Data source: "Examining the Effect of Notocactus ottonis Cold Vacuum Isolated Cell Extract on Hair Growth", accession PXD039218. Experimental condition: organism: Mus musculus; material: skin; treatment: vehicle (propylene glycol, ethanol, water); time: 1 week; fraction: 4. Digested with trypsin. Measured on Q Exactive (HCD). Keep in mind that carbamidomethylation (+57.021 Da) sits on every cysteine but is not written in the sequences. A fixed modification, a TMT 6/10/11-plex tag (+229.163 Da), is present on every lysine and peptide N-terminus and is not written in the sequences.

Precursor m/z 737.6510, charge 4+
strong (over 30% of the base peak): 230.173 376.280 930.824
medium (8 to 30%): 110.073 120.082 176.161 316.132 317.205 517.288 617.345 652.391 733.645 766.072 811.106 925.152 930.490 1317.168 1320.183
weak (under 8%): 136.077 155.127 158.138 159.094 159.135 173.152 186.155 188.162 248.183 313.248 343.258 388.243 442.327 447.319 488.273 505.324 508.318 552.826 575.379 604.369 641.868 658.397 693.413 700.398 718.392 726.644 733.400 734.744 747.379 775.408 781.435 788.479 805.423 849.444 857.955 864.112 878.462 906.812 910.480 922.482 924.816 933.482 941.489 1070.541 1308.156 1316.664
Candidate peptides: {"SAETEKEMANMKEEFEK": "firm, 99%"}
Molecular formula: C116[13C]16H215N25[15N]4O41S2 | Theoretical neutral mass: 2946.5490 Da | Backbone bonds with an ion: 13 of 16 | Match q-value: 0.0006 | Order taken from the database: T4-E5, M8-A9, M11-K12
Matched peaks: 120.08 immonium F; 230.17 intact tag; 317.21 b1; 376.28 y1; 388.24 b2; 505.32 y2; 517.29 b3; 552.83 b6^2; 617.35 b7^2; 652.39 y3; 718.39 b9^2; 733.40 p-NH3^4; 733.65 p-NH3^4 iso1; 747.38 b5; 766.07 b14^3; 775.41 b10^2; 781.44 y4; 811.11 y14^3; 849.44 y10-NH3^2; 857.96 y10^2; 910.48 y5; 922.48 y11^2